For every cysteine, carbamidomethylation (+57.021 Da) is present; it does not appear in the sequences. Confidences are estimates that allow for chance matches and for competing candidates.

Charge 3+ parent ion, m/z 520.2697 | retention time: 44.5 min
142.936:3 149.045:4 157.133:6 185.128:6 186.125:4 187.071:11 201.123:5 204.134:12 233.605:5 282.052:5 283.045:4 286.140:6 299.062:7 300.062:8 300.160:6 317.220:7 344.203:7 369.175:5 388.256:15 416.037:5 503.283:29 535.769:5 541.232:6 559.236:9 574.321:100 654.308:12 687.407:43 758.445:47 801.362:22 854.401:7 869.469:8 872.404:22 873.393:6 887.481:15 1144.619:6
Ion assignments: y2+ at 204.134; y3+ at 317.220; y4+ at 388.256; y5+ at 503.283; y6+ at 574.321; y7+ at 687.407; y7++ at 344.203; y8+ at 758.445; y9+ at 887.481; y12+ at 1144.619; b2+ at 187.071; b3+ at 286.140; b6+ at 559.236; b8+ at 801.362; b9+ at 872.404; y2-H2O+ at 186.125; y9-H2O+ at 869.469; b6-H2O+ at 541.232; b7-H2O+ at 654.308; b9-H2O+ at 854.401; int. AL-CO at 157.133; int. AL at 185.128; int. SL at 201.123
Proposed peptide: ADVQ(deam)GSLEALADALGK
Conf.: 98%
Modifications: deamidation on Q4 | Elemental formula: C66H111N17O26 | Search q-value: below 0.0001 | Protein match: Translation initiation factor IF-2 (infB, A0A0D8FYI4) | Taxon: Ferrimicrobium acidiphilum | Observed mass: 1557.787 Da

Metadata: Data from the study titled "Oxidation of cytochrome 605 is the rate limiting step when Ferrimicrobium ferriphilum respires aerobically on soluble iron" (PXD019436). The material is from Ferrimicrobium acidiphilum DSM 19497. Recorded for this sample: strain: DSM 19497; material: cells. Digestion protease: trypsin. Note that the data were acquired on Orbitrap Fusion with HCD fragmentation.